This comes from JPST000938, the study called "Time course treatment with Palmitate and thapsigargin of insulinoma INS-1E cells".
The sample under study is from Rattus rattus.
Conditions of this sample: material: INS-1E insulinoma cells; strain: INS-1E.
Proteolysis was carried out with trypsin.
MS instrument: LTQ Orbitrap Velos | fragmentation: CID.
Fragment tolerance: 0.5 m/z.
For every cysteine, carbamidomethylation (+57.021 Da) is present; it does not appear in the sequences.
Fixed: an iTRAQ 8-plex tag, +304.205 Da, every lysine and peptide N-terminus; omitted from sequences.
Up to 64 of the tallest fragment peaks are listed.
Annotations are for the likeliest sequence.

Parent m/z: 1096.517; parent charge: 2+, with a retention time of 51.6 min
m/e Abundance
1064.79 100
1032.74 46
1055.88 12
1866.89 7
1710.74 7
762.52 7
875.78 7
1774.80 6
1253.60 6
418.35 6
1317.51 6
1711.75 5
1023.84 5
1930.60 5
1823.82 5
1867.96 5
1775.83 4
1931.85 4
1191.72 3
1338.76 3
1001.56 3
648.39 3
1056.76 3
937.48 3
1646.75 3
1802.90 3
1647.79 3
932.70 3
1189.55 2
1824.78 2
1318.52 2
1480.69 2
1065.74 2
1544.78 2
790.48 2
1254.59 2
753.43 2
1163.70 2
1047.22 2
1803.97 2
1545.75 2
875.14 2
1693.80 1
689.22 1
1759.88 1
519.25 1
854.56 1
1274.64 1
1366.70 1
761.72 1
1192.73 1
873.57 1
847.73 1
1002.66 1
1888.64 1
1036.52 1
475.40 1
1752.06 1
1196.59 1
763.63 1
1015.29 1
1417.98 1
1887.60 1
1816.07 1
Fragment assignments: b1 at 418.35 | b3 at 648.39 | y7 at 753.43 | b4 at 762.52 | b4 13C at 763.63 | b6 at 932.70 | y9 at 1001.56 | y9 13C at 1002.66 | b8 at 1191.72 | b8 13C at 1192.73 | y12 at 1317.51 | y12 13C at 1318.52 | b9 at 1338.76 | y14 at 1544.78 | y14 13C at 1545.75 | y16 at 1774.80 | y16 13C at 1775.83
Peptide candidates:
  ITENIGCVM[Oxidation]TGM[Oxidation]TADSR 90%
Calculated mass: 2191.0226 Da; Explained intensity: 17%; Bonds covered: 8 of 16; Source protein: Proteasome subunit alpha type-6 (Psma6, P60901); Position in protein: 72-88; Precursor neutral mass: 2191.019 Da; Residues whose order the peaks leave open: T2-E3, C7-V8, G11-R17